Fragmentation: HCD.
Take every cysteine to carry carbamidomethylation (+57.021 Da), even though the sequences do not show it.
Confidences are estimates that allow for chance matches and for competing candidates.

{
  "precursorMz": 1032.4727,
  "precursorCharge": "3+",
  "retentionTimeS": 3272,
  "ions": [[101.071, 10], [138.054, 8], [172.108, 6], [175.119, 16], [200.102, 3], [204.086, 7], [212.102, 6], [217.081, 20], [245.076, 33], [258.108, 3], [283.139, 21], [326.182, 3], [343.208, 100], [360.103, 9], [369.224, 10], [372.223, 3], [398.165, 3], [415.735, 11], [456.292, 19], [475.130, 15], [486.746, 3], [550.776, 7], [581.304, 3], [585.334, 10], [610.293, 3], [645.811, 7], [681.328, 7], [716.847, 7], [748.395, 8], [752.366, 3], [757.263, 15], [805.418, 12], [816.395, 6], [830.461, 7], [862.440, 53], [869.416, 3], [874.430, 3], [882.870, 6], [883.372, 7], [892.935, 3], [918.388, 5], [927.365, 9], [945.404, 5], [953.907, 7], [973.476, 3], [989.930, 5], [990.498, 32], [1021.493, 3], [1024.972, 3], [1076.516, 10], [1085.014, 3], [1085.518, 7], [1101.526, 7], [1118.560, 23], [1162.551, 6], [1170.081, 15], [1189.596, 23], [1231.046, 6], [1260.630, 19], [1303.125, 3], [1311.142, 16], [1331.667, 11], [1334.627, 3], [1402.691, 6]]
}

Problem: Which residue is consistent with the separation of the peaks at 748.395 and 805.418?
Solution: The observed gap, 57.023, agrees with the residue mass of glycine (G), 57.021.

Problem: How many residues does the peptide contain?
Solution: 30 residues long.

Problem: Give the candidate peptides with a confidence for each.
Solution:
#1 DEDDPGQGIQQQHSSAAAAAQQGGYEIPAR (99%)

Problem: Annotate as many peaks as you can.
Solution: 101.071 -> immonium Q, 172.108 -> y3^2, 175.119 -> y1, 200.102 -> int. AQ, 217.081 -> a2, 245.076 -> b2, 283.139 -> int. PGQ, 326.182 -> y3-NH3, 343.208 -> y3, 360.103 -> b3, 398.165 -> int. DPGQ, 456.292 -> y4, 475.130 -> b4, 486.746 -> y9-H2O^2, 550.776 -> y10-H2O^2, 581.304 -> int. PGQGIQ, 585.334 -> y5, 748.395 -> y6, 757.263 -> b7, 805.418 -> y7, 862.440 -> y8, 882.870 -> b17^2, 883.372 -> b17^2 M+1, 892.935 -> y18^2, 918.388 -> b18^2, 927.365 -> b9, 945.404 -> b19-NH3^2, 953.907 -> b19^2, 973.476 -> y9-NH3, 990.498 -> y9, 1076.516 -> y21-NH3^2, 1085.014 -> y21^2, 1085.518 -> y21^2 M+1, 1101.526 -> y10-NH3, 1118.560 -> y10, 1170.081 -> y23^2, 1189.596 -> y11, 1260.630 -> y12, 1311.142 -> y26^2, 1331.667 -> y13

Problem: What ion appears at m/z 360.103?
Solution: The ion b3 accounts for m/z 360.103: the first 3 residues (DED), charge 1+.

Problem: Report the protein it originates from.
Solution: Kinesin light chain 1 (KLC1, Q07866), residues 183 to 212.

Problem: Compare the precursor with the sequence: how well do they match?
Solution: Error in ppm: -0.4 (calculated m/z 1032.4732).